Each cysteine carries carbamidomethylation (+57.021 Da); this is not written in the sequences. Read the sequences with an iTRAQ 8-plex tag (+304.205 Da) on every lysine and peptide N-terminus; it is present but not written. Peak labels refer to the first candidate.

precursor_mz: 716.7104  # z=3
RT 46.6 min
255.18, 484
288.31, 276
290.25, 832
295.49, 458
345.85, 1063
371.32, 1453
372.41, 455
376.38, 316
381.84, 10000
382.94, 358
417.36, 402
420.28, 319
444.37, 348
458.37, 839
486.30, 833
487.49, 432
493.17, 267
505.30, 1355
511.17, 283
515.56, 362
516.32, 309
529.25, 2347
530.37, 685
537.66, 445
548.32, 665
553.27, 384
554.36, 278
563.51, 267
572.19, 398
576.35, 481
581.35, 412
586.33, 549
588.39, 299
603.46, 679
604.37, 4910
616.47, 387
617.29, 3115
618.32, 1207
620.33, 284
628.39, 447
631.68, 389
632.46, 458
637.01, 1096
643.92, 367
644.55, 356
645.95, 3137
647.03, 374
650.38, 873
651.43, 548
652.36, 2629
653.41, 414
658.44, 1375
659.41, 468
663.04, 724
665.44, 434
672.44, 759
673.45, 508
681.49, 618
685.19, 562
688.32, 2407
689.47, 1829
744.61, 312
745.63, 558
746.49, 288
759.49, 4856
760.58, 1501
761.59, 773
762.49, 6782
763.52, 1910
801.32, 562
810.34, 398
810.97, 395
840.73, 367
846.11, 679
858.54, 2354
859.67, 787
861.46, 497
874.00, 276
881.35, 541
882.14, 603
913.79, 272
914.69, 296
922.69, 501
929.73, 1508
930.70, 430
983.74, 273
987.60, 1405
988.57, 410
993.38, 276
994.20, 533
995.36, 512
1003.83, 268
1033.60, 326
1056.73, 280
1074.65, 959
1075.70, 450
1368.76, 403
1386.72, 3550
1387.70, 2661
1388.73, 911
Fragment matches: 458.37 [y4], 658.44 [y6], 759.49 [y7], 858.54 [y8], 987.60 [y9], 588.39 [y11++], 617.29 [y12++], 1386.72 [y14], 762.49 [b4], 381.84 [b4++], 581.35 [b9++], 846.11 [b14++], 637.01 [b10-H2O++ or y13-NH3++], 1074.65 [y10 or b8], 659.41 [y6 13C], 760.58 [y7 13C], 763.52 [b4 13C], 859.67 [y8 13C], 988.57 [y9 13C], 1387.70 [y14 13C]
Match: REGDPGGTSEVTEAALVR
Certainty: very strong, 99%
Chemical formula: C82[13C]7H150N27[15N]O33
Intensity explained: 45%
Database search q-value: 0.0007
Measured neutral mass: 2147.109 Da

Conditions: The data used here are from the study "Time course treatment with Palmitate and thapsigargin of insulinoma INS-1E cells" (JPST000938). The biological material was derived from Rattus rattus. Sample details: material: INS-1E insulinoma cells; strain: INS-1E. Enzymatic digestion was performed using trypsin. The measurements used LTQ Orbitrap Velos as the mass spectrometer and CID for fragmentation. Fragments were measured at unit resolution, so match them within 0.5 m/z.